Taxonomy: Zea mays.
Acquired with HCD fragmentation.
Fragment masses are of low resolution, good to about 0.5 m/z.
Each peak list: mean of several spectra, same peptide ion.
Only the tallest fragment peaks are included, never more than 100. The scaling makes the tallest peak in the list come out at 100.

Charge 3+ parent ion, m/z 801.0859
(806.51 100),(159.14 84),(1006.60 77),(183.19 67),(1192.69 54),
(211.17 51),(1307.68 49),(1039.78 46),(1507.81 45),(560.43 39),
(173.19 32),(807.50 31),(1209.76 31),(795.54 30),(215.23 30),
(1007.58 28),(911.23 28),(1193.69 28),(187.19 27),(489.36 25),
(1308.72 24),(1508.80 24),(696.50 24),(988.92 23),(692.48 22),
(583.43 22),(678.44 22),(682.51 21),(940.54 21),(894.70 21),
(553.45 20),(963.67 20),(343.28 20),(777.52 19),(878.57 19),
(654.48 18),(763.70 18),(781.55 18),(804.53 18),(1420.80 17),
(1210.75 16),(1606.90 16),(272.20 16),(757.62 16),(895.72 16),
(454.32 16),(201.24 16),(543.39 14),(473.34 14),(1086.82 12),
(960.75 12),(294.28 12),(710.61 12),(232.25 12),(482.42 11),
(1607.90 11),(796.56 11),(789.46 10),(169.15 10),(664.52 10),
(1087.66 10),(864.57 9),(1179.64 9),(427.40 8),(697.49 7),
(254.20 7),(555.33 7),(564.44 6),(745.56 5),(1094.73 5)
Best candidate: LPLTGVDVVSLDWTVDMAEGRK
ID confidence: almost certain
Mods: none; Molecular formula: C106H173N27O34S; Bonds covered: 16 of 21; Species: Zea mays; Stretches of unproven order: T14-V15, D16-M17, E19-K22
Assignments: 489.36 [y4]; 560.43 [y5]; 806.51 [y7]; 1006.60 [y9]; 1192.69 [y10]; 1307.68 [y11]; 654.48 [y11++]; 1420.80 [y12]; 1507.81 [y13]; 1606.90 [y14]; 911.23 [y16++]; 960.75 [y17++]; 988.92 [y18++]; 1039.78 [y19++]; 763.70 [y21+++]; 211.17 [b2]; 482.42 [b5]; 696.50 [b7]; 795.54 [b8]; 894.70 [b9]; 1094.73 [b11]; 1209.76 [b12]; 343.28 [y3-NH3]; 543.39 [y5-NH3]; 745.56 [y13-H2O++]; 564.44 [b6-NH3]; 678.44 [b7-H2O]; 777.52 [b8-H2O]; 963.67 [b10-H2O]; 183.19 [a2]; 553.45 [a6]; 789.46 [y7-NH3 or b15-H2O++]; 159.14 [Imm-W]; 697.49 [b7 M+1]; 796.56 [b8 M+1]; 807.50 [y7 M+1]; 1007.58 [y9 M+1]; 1193.69 [y10 M+1]; 1210.75 [b12 M+1]; 1308.72 [y11 M+1]; 1508.80 [y13 M+1]; 1607.90 [y14 M+1]